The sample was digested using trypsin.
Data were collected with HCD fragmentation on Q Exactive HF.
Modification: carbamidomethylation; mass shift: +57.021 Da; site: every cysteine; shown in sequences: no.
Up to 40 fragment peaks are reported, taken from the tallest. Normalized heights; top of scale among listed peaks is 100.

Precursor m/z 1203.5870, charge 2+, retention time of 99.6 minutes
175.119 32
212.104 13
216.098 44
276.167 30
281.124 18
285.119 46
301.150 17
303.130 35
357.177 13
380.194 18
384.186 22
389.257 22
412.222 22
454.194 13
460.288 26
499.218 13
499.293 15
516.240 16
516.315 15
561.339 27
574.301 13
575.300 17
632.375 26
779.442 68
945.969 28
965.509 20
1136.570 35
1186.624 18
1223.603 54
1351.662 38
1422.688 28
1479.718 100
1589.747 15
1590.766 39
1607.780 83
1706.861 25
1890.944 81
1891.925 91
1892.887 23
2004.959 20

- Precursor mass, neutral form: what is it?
  2405.159 Da, the result of (m/z minus 1.00728) times 2.

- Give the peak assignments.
  175.119 = y1 +R; 276.167 = y2 +T; 460.288 = y4 +AI; 561.339 = y5 +T; 632.375 = y6 +A; 779.442 = y7 +F; 965.509 = y9 +AD; 1136.570 = y11 +GN; 1223.603 = y12 +S; 1351.662 = y13 +Q; 1422.688 = y14 +A; 1479.718 = y15 +G; 1607.780 = y16 +Q; 1706.861 = y17 +V; 1890.944 = y19 +PS; 945.969 = y19++; 2004.959 = y20 +N; 216.098 = b2 +TN; 303.130 = b3 +S; 516.240 = b5 +VN; 1590.766 = y16-NH3; 285.119 = b3-H2O; 384.186 = b4-H2O; 499.218 = b5-NH3; 212.104 = NP internal; 301.150 = NSV internal; 412.222 = PSVQ internal

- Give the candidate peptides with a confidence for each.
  {"TNSVNPSVQGAQSGNADFATAITR": 0.99}

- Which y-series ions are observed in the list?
  y1, y2, y4, y5, y6, y7, y9, y11, y12, y13, y14, y15, y16, y17, y19 and y20.